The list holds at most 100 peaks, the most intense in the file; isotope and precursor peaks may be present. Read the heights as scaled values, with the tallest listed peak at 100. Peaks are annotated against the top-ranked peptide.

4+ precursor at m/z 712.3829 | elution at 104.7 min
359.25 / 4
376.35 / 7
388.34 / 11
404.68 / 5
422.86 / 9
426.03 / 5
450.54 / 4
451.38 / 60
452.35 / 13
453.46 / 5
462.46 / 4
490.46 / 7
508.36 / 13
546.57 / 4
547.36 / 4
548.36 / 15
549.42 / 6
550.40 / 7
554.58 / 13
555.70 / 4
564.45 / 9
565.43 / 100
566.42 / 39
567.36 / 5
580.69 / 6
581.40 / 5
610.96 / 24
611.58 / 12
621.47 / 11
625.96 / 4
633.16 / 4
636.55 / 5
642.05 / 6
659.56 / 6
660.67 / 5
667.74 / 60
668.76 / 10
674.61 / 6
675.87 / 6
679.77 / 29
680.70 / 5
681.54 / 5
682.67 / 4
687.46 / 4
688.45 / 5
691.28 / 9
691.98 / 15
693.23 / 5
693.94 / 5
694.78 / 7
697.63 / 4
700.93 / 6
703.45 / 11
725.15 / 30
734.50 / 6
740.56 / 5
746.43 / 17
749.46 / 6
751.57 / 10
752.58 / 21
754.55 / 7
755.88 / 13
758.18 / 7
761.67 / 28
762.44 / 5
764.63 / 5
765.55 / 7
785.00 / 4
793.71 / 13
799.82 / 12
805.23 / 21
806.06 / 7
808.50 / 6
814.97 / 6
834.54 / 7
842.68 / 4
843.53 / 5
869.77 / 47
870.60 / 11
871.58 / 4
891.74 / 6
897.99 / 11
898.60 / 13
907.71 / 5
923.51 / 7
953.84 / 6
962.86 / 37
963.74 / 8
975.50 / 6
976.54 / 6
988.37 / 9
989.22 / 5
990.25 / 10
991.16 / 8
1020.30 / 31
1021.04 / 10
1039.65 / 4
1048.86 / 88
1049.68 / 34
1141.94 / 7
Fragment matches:
451.38,y_1 +K(tmtpro)
565.43,y_2 +N
751.57,y_3 +W
808.50,y_4 +G
923.51,y_5 +D
554.58,b_4^2+
667.74,b_6^2+ +LL
725.15,b_7^2+ +D
869.77,b_9^2+ +C(cam)E
897.99,b_10^2+ +G
962.86,b_11^2+ +E
1020.30,b_12^2+ +D
1048.86,b_13^2+ +G
548.36,y_2-17
610.96,b_5^2+ or y_8-18^2+
452.35,y_1 13C
549.42,y_2-17 13C
566.42,y_2 13C
Suggested sequence: (tmtpro)-LK(tmtpro)EQLLDC(cam)EGEDGWNK(tmtpro), high, 99%
Calculated monoisotopic mass: 2845.5102 Da | Error: -2.7 ppm | Share of listed intensity explained: 47% | Backbone bonds with an ion: 10 of 15 | Neutral mass: 2845.502 Da

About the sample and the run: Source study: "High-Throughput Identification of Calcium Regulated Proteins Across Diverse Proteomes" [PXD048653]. The sample was prepared from Homo sapiens. The sample: strain: HEK293T; material: cell lysate, soluble fraction after heating; treatment: thermal gradient 42-62 °C (PISA); fraction: 3. Proteolysis: trypsin. Which instrument and fragmentation? Orbitrap Eclipse and CID. Low-resolution MS/MS; allow 0.5 m/z on fragment masses.